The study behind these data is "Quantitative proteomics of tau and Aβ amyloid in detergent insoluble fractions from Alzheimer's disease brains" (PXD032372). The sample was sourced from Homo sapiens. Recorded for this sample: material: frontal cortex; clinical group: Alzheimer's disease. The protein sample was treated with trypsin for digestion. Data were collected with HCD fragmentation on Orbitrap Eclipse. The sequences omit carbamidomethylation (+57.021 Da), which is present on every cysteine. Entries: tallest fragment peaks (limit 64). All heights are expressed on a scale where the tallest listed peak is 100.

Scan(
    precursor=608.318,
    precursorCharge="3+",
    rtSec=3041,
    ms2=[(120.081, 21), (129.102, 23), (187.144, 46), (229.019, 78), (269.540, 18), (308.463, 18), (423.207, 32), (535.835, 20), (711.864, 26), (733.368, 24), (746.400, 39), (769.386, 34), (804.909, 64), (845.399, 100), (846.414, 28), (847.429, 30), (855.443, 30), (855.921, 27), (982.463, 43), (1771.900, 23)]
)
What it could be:
* ITADQALKHPWVCQR (fairly high)
Formula: C80H127N25O22S | Calculated monoisotopic mass: 1821.9308 Da | Share of listed intensity explained: 56% | Cleavages seen: 6 of 14 | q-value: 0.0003 | Order not shown by the fragments: Q5-K8, P10-R15
What each peak is:
m/z 187.144: a2
m/z 423.207: y6++
m/z 711.864: y11++
m/z 769.386: y12++
m/z 804.909: y13++
m/z 845.399: y6
m/z 846.414: y14-H2O++
m/z 855.443: y14++
m/z 982.463: y7